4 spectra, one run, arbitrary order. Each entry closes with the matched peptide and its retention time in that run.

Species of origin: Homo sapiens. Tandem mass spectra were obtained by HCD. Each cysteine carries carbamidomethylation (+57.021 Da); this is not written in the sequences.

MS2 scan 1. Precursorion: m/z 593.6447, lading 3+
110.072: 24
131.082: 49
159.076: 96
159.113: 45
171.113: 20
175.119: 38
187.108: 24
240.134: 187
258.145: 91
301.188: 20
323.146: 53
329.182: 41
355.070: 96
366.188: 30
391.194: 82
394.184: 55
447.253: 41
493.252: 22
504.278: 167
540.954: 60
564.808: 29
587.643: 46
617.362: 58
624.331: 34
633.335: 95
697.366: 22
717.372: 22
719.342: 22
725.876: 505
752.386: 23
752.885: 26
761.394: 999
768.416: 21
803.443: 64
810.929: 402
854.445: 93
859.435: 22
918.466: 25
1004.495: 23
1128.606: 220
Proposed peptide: ASVAGQHPLDWLLTDR
How sure: high
Explained peaks: 175.119 = y1 | 391.194 = y3 | 504.278 = y4 | 617.362 = y5 | 803.443 = y6 | 918.466 = y7 | 1128.606 = y9 | 564.808 = y9++ | 633.335 = y10++ | 697.366 = y11++ | 725.876 = y12++ | 761.394 = y13++ | 810.929 = y14++ | 540.954 = y14+++ | 854.445 = y15++ | 159.076 = b2 | 258.145 = b3 | 329.182 = b4 | 624.331 = y10-H2O++ | 752.386 = y13-H2O++ | 752.885 = y13-NH3++ | 240.134 = b3-H2O | 131.082 = a2 | 301.188 = a4 | 587.643 = precursor-H2O+++ | 159.113 = int(SV-CO) | 171.113 = int(VA) | 187.108 = int(SV) | 323.146 = int(GQH) | 394.184 = int(AGQH) | 110.072 = Imm-H
Recorded at 53.1 min

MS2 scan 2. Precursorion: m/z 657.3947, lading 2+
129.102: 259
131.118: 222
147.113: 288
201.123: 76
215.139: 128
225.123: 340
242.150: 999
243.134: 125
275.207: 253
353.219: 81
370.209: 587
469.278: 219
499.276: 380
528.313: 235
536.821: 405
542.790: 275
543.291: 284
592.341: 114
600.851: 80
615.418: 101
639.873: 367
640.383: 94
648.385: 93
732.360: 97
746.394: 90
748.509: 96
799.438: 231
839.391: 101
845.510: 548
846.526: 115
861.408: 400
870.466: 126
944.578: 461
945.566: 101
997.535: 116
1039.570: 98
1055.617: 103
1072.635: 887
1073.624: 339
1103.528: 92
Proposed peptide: LQQVTENLIKK
How sure: high
Explained peaks: 147.113 = y1 | 275.207 = y2 | 615.418 = y5 | 845.510 = y7 | 944.578 = y8 | 1072.635 = y9 | 536.821 = y9++ | 600.851 = y10++ | 242.150 = b2 | 370.209 = b3 | 469.278 = b4 | 1039.570 = b9 | 129.102 = y1-H2O | 1055.617 = y9-NH3 | 528.313 = y9-NH3++ | 592.341 = y10-NH3++ | 225.123 = b2-NH3 | 648.385 = precursor-H2O++ | 201.123 = int(VT)
Recorded at 33.5 min

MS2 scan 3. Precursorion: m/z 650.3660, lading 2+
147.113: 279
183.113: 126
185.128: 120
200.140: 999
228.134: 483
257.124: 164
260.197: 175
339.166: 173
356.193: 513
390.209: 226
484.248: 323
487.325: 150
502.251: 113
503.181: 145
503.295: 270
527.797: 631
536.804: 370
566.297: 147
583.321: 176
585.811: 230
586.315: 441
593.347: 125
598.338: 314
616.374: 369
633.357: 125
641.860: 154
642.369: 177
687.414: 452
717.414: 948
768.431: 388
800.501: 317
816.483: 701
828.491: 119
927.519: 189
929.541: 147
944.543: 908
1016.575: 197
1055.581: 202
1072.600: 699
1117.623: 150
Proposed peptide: NLQQVTENLIK
How sure: high
Explained peaks: 147.113 = y1 | 260.197 = y2 | 487.325 = y4 | 717.414 = y6 | 816.483 = y7 | 944.543 = y8 | 1072.600 = y9 | 536.804 = y9++ | 593.347 = y10++ | 228.134 = b2 | 356.193 = b3 | 484.248 = b4 | 583.321 = b5 | 927.519 = y8-NH3 | 1055.581 = y9-NH3 | 527.797 = y9-H2O++ | 339.166 = b3-NH3 | 566.297 = b5-NH3 | 200.140 = a2 | 641.860 = precursor-NH3++ | 257.124 = int(QQ)
Recorded at 47.3 min

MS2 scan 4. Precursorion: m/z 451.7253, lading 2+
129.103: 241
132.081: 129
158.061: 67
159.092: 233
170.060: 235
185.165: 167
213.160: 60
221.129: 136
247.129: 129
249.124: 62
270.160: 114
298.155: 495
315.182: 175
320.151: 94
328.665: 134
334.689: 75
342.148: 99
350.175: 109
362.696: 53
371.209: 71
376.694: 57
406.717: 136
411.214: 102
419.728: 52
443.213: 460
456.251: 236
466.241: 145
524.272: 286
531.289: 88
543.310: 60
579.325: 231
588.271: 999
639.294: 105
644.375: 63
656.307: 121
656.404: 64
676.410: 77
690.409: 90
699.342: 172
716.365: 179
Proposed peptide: WKPPM[Oxidation]ID
How sure: fairly high
Explained peaks: 247.129 = y2 | 588.271 = y5 | 716.365 = y6 | 315.182 = b2 | 328.665 = b5++ | 524.272 = y5-CH4SO | 699.342 = y6-NH3 | 350.175 = y6-NH3++ | 298.155 = b2-NH3 | 639.294 = b5-NH3 | 320.151 = b5-NH3++ | 376.694 = b6-NH3++ | 419.728 = precursor-CH4SO++ | 443.213 = precursor-NH3++ | 342.148 = int(PPM[Oxidation]) | 159.092 = Imm-W
Recorded at 38.7 min